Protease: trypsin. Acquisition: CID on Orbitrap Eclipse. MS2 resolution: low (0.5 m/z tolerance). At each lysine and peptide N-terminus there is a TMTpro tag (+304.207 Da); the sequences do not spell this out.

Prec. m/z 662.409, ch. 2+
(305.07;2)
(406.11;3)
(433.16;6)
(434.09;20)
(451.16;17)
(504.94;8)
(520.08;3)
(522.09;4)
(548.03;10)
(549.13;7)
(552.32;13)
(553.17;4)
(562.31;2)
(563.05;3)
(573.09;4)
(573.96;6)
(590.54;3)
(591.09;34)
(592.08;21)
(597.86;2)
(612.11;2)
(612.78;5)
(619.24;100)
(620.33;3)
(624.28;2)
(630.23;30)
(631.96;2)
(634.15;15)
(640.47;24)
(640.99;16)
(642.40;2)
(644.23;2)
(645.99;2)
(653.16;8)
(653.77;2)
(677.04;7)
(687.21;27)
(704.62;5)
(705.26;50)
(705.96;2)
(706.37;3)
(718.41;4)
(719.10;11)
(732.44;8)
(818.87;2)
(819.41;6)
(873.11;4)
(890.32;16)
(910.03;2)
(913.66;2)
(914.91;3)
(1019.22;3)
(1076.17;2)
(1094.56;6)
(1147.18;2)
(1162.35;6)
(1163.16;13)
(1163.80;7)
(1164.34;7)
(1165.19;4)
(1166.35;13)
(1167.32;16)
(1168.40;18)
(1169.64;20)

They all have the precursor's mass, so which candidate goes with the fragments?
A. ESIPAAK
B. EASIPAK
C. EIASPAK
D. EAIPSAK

B fits best.

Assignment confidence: almost certain
Identified fragments:
406.11	a1+
433.16	y1-H2O+
434.09	b1+
451.16	y1+
522.09	y2+
619.24	y3+
620.33	y3+ isotope
687.21	b4-H2O+
705.26	b4+
732.44	y4+
819.41	y5+
890.32	y6+